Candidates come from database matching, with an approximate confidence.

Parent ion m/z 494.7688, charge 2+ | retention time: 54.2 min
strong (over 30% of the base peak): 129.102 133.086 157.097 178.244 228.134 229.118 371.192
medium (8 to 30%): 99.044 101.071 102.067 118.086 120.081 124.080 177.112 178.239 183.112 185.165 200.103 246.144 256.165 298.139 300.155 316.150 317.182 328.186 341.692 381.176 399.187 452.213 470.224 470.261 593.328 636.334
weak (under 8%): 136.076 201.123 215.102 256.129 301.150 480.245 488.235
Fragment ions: y1 +V (118.09); y2 +Q (246.14); y3 +A (317.18); b1 +[+43.0058]-L (157.10); b2 +V (256.17); b3 +D (371.19); b4 +V (470.26); y2-H2O (228.13); y2-NH3 (229.12); y3-NH3 (300.16); a1 (129.10); int(VT-H2O) (183.11); int(AQ) (200.10); int(VT) (201.12); int(VD) (215.10); int(DVT-H2O) (298.14); int(TAQ) (301.15); int(DVT) (316.15); imm Q (101.07)
Candidate sequences: {"[+43.0058]-LVDVTTAQV": "high"}
Formula: C42H73N11O16; Calculated monoisotopic mass: 987.5237 Da; Share of listed intensity explained: 56%; Bonds covered: 7 of 8; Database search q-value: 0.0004; Species: Homo sapiens; Precursor neutral mass: 987.523 Da

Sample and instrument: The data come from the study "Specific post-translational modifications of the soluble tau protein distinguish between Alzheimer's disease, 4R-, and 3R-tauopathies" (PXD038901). The material is from Homo sapiens. Recorded for this sample: material: post mortem brain cortex. The protease used was trypsin. The instrument was Orbitrap Fusion Lumos, and the fragmentation method was HCD.